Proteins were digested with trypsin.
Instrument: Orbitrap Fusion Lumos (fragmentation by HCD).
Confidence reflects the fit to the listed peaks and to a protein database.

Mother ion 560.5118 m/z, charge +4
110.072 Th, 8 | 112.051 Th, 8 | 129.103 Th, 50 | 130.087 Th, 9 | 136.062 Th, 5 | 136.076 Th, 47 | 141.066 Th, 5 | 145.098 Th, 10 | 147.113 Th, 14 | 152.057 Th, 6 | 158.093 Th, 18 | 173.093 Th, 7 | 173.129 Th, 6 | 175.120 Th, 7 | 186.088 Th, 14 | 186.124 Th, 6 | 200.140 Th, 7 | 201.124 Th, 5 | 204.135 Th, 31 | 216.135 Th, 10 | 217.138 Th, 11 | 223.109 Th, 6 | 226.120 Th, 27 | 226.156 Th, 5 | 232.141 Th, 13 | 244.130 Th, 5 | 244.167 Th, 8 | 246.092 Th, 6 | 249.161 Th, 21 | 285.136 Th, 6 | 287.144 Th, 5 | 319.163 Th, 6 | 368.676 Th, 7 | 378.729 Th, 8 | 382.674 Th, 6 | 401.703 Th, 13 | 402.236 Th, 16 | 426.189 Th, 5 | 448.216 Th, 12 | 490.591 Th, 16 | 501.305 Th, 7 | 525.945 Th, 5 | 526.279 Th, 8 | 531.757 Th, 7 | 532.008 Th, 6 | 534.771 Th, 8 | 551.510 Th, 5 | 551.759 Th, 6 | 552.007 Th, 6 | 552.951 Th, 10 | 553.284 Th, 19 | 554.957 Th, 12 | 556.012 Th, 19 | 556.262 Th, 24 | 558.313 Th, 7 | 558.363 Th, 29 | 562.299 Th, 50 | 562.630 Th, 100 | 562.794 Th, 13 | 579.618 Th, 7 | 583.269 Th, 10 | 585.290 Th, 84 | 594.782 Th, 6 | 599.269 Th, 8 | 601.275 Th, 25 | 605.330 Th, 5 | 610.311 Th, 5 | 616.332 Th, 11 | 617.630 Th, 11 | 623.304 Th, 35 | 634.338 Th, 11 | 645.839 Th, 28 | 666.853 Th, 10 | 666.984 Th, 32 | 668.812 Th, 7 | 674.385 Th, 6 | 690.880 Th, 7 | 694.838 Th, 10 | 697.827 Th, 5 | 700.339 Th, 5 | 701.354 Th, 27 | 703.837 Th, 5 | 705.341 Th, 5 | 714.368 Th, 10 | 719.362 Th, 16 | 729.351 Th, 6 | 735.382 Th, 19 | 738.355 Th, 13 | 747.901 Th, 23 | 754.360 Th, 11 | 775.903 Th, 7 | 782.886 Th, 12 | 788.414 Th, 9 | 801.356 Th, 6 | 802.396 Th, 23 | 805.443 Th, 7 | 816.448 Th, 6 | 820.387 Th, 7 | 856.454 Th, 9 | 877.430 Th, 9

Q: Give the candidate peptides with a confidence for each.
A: DGKYHYSSLNNGTPKEEN[+0.9840]GK - high, 98%

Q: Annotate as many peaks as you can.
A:
mz,ion
147.11,y1
204.14,y2
319.16,y3
705.34,y6
802.40,y7
401.70,y7++
594.78,y11++
694.84,y13++
738.36,y14++
531.76,y19++++
601.28,b5
382.67,b6++
426.19,b7++
583.27,b10++
129.10,y1-H2O
130.09,y1-NH3
186.12,y2-H2O
729.35,y14-H2O++
556.01,precursor-H2O++++
556.26,precursor-NH3++++
599.27,int(PKEEN[+0.9840])
110.07,H immonium
136.08,Y immonium
532.01,y19++++ isotope